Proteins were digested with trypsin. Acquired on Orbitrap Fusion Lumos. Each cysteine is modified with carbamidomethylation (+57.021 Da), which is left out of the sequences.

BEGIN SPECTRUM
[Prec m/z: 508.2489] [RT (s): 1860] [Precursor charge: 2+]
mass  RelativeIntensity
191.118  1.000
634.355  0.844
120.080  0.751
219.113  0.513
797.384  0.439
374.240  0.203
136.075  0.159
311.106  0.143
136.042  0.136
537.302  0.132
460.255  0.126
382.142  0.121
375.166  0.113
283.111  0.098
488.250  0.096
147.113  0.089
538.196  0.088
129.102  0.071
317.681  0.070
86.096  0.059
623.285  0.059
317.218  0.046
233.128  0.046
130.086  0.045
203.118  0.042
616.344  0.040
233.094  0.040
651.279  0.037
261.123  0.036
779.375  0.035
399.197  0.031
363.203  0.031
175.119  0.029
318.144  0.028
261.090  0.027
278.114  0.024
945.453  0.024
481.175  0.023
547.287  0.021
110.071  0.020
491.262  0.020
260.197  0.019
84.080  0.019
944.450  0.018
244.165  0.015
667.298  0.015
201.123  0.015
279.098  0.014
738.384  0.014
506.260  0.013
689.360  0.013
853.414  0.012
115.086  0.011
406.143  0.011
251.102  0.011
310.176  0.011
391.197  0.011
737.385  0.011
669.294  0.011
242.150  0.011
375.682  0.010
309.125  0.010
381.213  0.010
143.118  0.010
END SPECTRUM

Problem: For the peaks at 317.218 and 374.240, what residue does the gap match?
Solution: The distance between the peaks is 57.022, which fits the residue mass of glycine (G), 57.021.

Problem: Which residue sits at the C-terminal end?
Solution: K, that is, lysine.

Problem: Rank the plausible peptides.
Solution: AFM(+31.99)PYGGIK
Confidence: highly likely

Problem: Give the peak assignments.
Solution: 84.080 imm. K-NH3, 86.096 imm. L/I, 120.080 imm. F, 129.102 y1-H2O, 130.086 y1-NH3, 136.075 imm. Y, 147.113 y1, 191.118 a2, 219.113 b2, 233.094 int(M(+31.99)P-CO), 233.128 int(PY-CO), 260.197 y2, 261.090 int(M(+31.99)P), 261.123 int(PY), 278.114 int(YGG), 283.111 int(FM(+31.99)-CO), 311.106 int(FM(+31.99)), 317.218 y3, 317.681 y6^2, 318.144 int(PYG), 374.240 y4, 375.166 int(PYGG), 382.142 b3, 391.197 int(YGGI), 399.197 y7^2, 481.175 int(M(+31.99)PYG), 488.250 int(PYGGI), 537.302 y5, 634.355 y6, 797.384 y7, 944.450 y8

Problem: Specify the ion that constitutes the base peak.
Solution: m/z 191.118 = a2; the first 2 residues (AF), charge 1+, minus CO.

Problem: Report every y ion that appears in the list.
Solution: y1, y2, y3, y4, y5, y6, y7 and y8.